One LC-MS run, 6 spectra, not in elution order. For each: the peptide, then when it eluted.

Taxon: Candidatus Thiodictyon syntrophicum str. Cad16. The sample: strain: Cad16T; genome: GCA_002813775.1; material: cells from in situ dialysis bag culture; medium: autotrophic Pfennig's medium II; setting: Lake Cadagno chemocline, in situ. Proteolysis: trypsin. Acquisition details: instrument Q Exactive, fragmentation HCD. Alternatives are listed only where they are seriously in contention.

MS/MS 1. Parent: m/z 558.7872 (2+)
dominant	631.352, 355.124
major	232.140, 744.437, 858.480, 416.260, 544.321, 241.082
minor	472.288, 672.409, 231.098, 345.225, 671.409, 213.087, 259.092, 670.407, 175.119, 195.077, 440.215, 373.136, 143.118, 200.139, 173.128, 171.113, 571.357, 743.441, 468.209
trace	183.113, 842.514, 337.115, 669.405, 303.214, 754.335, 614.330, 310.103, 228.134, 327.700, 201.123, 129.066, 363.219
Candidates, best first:
- EENLSQAIGR (99%)
Interpreted peaks: 143.12 = int IG-CO, 171.11 = int IG, 173.13 = int LS-CO, 175.12 = y1, 183.11 = int LS-H2O, 200.14 = int NL-CO, 201.12 = int LS, 228.13 = int NL, 231.10 = a2, 232.14 = y2, 241.08 = b2-H2O, 259.09 = b2, 345.23 = y3, 355.12 = b3-H2O, 373.14 = b3, 416.26 = y4, 468.21 = b4-H2O, 544.32 = y5, 614.33 = y6-NH3, 631.35 = y6, 744.44 = y7, 754.34 = b7-H2O, 858.48 = y8
Eluted at 34.3 min

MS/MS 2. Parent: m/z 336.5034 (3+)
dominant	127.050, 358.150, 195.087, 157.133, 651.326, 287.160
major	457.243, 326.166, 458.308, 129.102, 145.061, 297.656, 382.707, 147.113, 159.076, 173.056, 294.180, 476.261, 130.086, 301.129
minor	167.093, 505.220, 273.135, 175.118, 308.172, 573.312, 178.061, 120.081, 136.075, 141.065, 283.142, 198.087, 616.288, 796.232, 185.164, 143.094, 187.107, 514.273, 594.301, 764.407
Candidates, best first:
- GDALGHYFK (99%)
Interpreted peaks: 120.08 = Imm-F, 129.10 = y1-H2O, 130.09 = y1-NH3, 136.08 = Imm-Y, 145.06 = a2, 147.11 = y1, 173.06 = b2, 294.18 = y2, 297.66 = y4++, 308.17 = int LGH, 326.17 = y5++, 358.15 = int GHY, 382.71 = y6++, 457.24 = y3, 505.22 = int GHYF, 594.30 = y4, 651.33 = y5, 764.41 = y6
Eluted at 31.1 min

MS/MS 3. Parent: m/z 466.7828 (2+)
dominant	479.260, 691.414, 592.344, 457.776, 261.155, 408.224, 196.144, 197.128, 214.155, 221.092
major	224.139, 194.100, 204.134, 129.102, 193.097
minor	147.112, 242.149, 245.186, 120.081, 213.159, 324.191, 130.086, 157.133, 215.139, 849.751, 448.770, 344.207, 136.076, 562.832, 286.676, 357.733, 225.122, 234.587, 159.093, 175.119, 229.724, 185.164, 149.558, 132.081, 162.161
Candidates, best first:
- QLVLAFGGK (99%)
Interpreted peaks: 120.08 = Imm-F, 129.10 = y1-H2O, 130.09 = y1-NH3, 147.11 = y1, 185.16 = int LV-CO, 204.13 = y2, 213.16 = int LV, 214.16 = a2, 224.14 = b2-H2O, 225.12 = b2-NH3, 242.15 = b2, 261.16 = y3, 324.19 = b3-NH3, 408.22 = y4, 457.78 = precursor-H2O++, 479.26 = y5, 592.34 = y6, 691.41 = y7
Eluted at 55.7 min

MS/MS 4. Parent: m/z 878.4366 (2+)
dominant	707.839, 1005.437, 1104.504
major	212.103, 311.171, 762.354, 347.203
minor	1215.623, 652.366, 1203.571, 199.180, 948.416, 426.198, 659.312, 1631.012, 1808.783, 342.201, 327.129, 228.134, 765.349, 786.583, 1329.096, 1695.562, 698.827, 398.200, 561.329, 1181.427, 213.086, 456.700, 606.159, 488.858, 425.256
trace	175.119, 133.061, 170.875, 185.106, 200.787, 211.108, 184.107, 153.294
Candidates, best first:
- ILDPNVVGADHYDTAR (99%)
Interpreted peaks: 175.12 = y1, 184.11 = int PN-CO, 199.18 = a2, 212.10 = int PN, 213.09 = int DP, 228.13 = int VGA, 311.17 = int PNV, 327.13 = int DPN, 342.20 = b3, 347.20 = y3, 426.20 = int DPNV, 652.37 = b6, 659.31 = y12++, 698.83 = y13-H2O++, 707.84 = y13++, 762.35 = y6, 765.35 = y14++, 948.42 = y8, 1005.44 = y9, 1104.50 = y10, 1203.57 = y11
Eluted at 46.6 min

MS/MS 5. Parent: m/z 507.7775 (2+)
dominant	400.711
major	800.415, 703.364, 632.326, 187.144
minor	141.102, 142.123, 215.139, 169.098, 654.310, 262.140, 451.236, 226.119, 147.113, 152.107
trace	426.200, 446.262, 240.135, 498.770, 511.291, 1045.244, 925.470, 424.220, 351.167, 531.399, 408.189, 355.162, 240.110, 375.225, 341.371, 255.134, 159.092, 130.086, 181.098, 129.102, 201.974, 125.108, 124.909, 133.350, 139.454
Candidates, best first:
- LTPAGEALDK (99%)
Interpreted peaks: 129.10 = y1-H2O, 130.09 = y1-NH3, 141.10 = int PA-CO, 147.11 = y1, 169.10 = int PA, 187.14 = a2, 215.14 = b2, 226.12 = int PAG, 262.14 = y2, 355.16 = int PAGE, 375.23 = y3, 400.71 = y8++, 426.20 = int PAGEA, 446.26 = y4, 451.24 = y9++, 498.77 = precursor-H2O++, 632.33 = y6, 703.36 = y7, 800.42 = y8
Eluted at 27.1 min

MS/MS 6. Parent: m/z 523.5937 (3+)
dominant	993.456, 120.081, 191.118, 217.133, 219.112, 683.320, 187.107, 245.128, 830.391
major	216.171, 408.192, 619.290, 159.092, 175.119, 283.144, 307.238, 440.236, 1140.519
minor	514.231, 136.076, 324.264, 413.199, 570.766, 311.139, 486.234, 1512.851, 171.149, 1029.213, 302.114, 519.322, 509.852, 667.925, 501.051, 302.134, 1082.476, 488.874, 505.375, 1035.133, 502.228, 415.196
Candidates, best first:
- AFIPFYFGADQHR (99%)
Interpreted peaks: 120.08 = Imm-F, 136.08 = Imm-Y, 175.12 = y1, 191.12 = a2, 217.13 = int PF-CO, 219.11 = b2, 245.13 = int PF, 283.14 = int FY-CO, 311.14 = int FY, 408.19 = int PFY, 413.20 = y10+++, 440.24 = y3, 570.77 = y9++, 619.29 = y10++, 683.32 = y6, 830.39 = y7, 993.46 = y8, 1140.52 = y9
Eluted at 73.7 min